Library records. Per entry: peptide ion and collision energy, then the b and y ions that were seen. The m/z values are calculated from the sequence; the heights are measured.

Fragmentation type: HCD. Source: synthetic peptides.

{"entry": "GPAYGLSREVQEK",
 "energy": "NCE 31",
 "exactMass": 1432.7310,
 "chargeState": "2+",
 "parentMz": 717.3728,
 "ions": [[147.1128, 34, "y1"], [155.0815, 45, "b2"], [226.1186, 73, "b3"], [276.1554, 39, "y2"], [389.1819, 15, "b4"], [404.2140, 21, "y3"], [446.2034, 5, "b5"], [466.2352, 3, "b9^2+"], [494.7747, 1, "y8^2+"], [503.2824, 15, "y4"], [515.7695, 6, "b10^2+"], [523.2855, 12, "y9^2+"], [559.2875, 7, "b6"], [579.7988, 11, "b11^2+"], [604.8171, 60, "y10^2+"], [632.3250, 5, "y5"], [640.3357, 14, "y11^2+"], [644.3200, 17, "b12^2+"], [646.3195, 2, "b7"], [688.8621, 29, "y12^2+"], [788.4261, 8, "y6"], [802.4206, 8, "b8"], [875.4581, 38, "y7"], [931.4632, 20, "b9"], [988.5422, 20, "y8"], [1030.5316, 49, "b10"], [1045.5636, 100, "y9"], [1158.5902, 49, "b11"], [1208.6270, 43, "y10"], [1279.6641, 28, "y11"], [1287.6328, 35, "b12"]]}

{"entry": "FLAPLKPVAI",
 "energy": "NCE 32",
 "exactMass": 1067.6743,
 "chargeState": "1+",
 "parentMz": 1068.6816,
 "ions": [[261.1598, 64, "b2"], [332.1969, 66, "b3"], [399.2602, 100, "y4"], [429.2496, 55, "b4"], [527.3552, 86, "y5"], [542.3337, 35, "b5"], [670.4286, 26, "b6"], [737.4920, 97, "y7"], [767.4814, 31, "b7"], [808.5291, 28, "y8"], [866.5499, 25, "b8"], [937.5870, 25, "b9"]]}

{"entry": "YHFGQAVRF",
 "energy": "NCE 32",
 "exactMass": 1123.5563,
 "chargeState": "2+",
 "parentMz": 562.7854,
 "ions": [[166.0863, 10, "y1"], [301.1295, 62, "b2"], [322.1874, 2, "y2"], [421.2558, 1, "y3"], [448.1979, 12, "b3"], [480.2459, 2, "b8^2+"], [481.2538, 33, "y8^2+"], [492.2929, 3, "y4"], [620.3515, 3, "y5"], [677.3729, 49, "y6"], [704.3151, 2, "b6"], [824.4413, 100, "y7"], [959.4846, 1, "b8"], [961.5002, 2, "y8"]]}

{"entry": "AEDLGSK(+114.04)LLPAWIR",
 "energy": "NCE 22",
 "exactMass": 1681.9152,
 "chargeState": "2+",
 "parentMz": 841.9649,
 "ions": [[175.1190, 5, "y1"], [288.2030, 5, "y2"], [316.1139, 8, "b3"], [429.1980, 4, "b4"], [474.2823, 4, "y3"], [486.2195, 4, "b5"], [545.3195, 2, "y4"], [573.2515, 4, "b6"], [599.3588, 3, "y9^2+"], [627.8695, 8, "y10^2+"], [642.3722, 100, "y5"], [684.4115, 12, "y11^2+"], [741.9250, 15, "y12^2+"], [755.4563, 29, "y6"], [806.4463, 2, "y13^2+"], [815.3893, 9, "b7"], [868.5403, 20, "y7"], [928.4734, 20, "b8"], [1041.5575, 76, "b9"], [1110.6782, 6, "y8"], [1138.6102, 3, "b10"], [1197.7102, 5, "y9"], [1209.6473, 4, "b11"], [1254.7317, 14, "y10"], [1395.7267, 4, "b12"], [1508.8108, 5, "b13"]]}

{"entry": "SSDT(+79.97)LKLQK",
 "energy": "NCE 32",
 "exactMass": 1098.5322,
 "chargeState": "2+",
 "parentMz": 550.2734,
 "ions": [[147.1128, 100, "y1"], [175.0713, 18, "b2"], [275.1714, 6, "y2"], [290.0983, 5, "b3"], [388.2554, 15, "y3"], [506.7574, 15, "y8^2+"], [516.3504, 18, "y4"], [629.4344, 12, "y5"], [925.4754, 8, "y7"], [953.4340, 7, "b8"]]}

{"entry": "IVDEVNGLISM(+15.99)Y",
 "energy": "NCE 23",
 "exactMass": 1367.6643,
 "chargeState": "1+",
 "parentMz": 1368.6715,
 "ions": [[329.1166, 2, "y2"], [416.1486, 7, "y3"], [457.2293, 3, "b4"], [529.2327, 7, "y4"], [556.2977, 5, "b5"], [642.3167, 4, "y5"], [670.3406, 9, "b6"], [699.3382, 18, "y6"], [727.3621, 16, "b7"], [813.3811, 33, "y7"], [840.4462, 78, "b8"], [912.4495, 7, "y8"], [953.5302, 100, "b9"], [1040.5623, 15, "b10"], [1041.4921, 4, "y9"], [1156.5190, 7, "y10"], [1187.5977, 20, "b11"]]}

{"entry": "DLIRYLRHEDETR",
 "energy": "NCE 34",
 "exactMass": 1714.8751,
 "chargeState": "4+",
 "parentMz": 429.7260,
 "ions": [[175.1190, 19, "y1"], [229.1183, 6, "b2"], [276.1666, 15, "y2"], [393.6725, 3, "y6^2+"], [399.5560, 2, "b9^3+"], [405.2092, 11, "y3"], [437.8983, 3, "b10^3+"], [458.9006, 12, "y10^3+"], [465.7796, 5, "b7^2+"], [471.7230, 3, "y7^2+"], [496.5953, 100, "y11^3+"], [534.2900, 24, "y12^3+"], [598.8304, 3, "b9^2+"], [609.7968, 5, "y9^2+"], [649.2787, 2, "y5"], [656.3439, 2, "b10^2+"]]}

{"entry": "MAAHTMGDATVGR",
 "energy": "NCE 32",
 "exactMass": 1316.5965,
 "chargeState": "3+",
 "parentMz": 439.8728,
 "ions": [[166.1080, 2, "y3^2+"], [175.1190, 37, "y1"], [203.0849, 11, "b2"], [216.6319, 4, "y4^2+"], [232.1404, 62, "y2"], [252.1505, 2, "y5^2+"], [256.6179, 5, "b5^2+"], [274.1220, 2, "b3"], [331.2088, 96, "y3"], [408.1624, 8, "b8^2+"], [411.1809, 17, "b4"], [432.2565, 100, "y4"], [443.6809, 1, "b9^2+"], [494.2048, 14, "b10^2+"], [503.2936, 68, "y5"], [512.2286, 26, "b5"], [522.7482, 29, "y10^2+"], [558.2667, 6, "y11^2+"], [593.7853, 20, "y12^2+"], [618.3206, 17, "y6"], [643.2690, 5, "b6"], [675.3420, 63, "y7"], [700.2905, 5, "b7"], [806.3825, 40, "y8"], [815.3174, 32, "b8"], [886.3546, 10, "b9"], [907.4302, 52, "y9"], [987.4023, 1, "b10"], [1044.4891, 2, "y10"]]}

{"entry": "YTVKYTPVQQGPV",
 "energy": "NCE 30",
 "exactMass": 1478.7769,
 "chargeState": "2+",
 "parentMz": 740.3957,
 "ions": [[118.0863, 3, "y1"], [215.1390, 100, "y2"], [265.1183, 7, "b2"], [272.1605, 39, "y3"], [400.2191, 12, "y4"], [427.2263, 5, "b7^2+"], [492.2816, 5, "b4"], [528.2776, 9, "y5"], [540.7899, 4, "b9^2+"], [655.3450, 11, "b5"], [724.3988, 25, "y7"], [756.3926, 33, "b6"], [825.4465, 3, "y8"], [952.5139, 19, "b8"], [1080.5724, 13, "b9"], [1116.6047, 3, "y10"], [1208.6310, 11, "b10"], [1265.6525, 15, "b11"]]}

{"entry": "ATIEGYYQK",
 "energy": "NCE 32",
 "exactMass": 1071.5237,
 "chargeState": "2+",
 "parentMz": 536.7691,
 "ions": [[147.1128, 11, "y1"], [173.0921, 41, "b2"], [275.1714, 23, "y2"], [286.1761, 3, "b3"], [415.2187, 2, "b4"], [438.2347, 31, "y3"], [450.7267, 6, "y7^2+"], [601.2980, 10, "y4"], [658.3195, 87, "y5"], [787.3621, 100, "y6"], [900.4462, 46, "y7"], [1001.4938, 4, "y8"]]}

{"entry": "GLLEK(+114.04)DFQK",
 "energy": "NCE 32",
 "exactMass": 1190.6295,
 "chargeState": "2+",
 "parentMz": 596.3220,
 "ions": [[147.1128, 41, "y1"], [171.1128, 35, "b2"], [275.1714, 10, "y2"], [284.1969, 18, "b3"], [422.2398, 29, "y3"], [454.7272, 7, "y6^2+"], [511.2693, 43, "y7^2+"], [537.2667, 32, "y4"], [655.3774, 6, "b5"], [770.4043, 5, "b6"], [779.4046, 73, "y5"], [908.4472, 100, "y6"], [1021.5313, 72, "y7"]]}

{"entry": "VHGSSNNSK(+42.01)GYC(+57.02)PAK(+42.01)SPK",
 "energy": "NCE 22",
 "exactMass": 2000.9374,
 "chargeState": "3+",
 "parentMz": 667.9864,
 "ions": [[237.1346, 4, "b2"], [244.1656, 13, "y2"], [331.1976, 23, "y3"], [335.2001, 18, "y6^2+"], [348.6566, 1, "b7^2+"], [392.1726, 7, "b8^2+"], [415.2155, 21, "y7^2+"], [468.2201, 29, "b5"], [477.2254, 15, "b9^2+"], [496.7471, 16, "y8^2+"], [501.3031, 2, "y4"], [505.7361, 17, "b10^2+"], [525.2579, 14, "y9^2+"], [572.3402, 2, "y5"], [582.2631, 2, "b6"], [587.2678, 28, "b11^2+"], [610.3106, 20, "y10^2+"], [667.2831, 37, "b12^2+"], [669.3930, 100, "y6"], [696.3060, 14, "b7"], [751.3281, 2, "b14^2+"], [783.3380, 13, "b8"], [829.4236, 52, "y7"], [836.3808, 17, "b15^2+"], [879.8969, 7, "b16^2+"], [883.4124, 4, "y16^2+"], [953.4435, 19, "b9"], [992.4870, 13, "y8"], [1010.4650, 12, "b10"], [1049.5084, 68, "y9"], [1173.5283, 13, "b11"], [1219.6140, 5, "y10"], [1333.5590, 6, "b12"]]}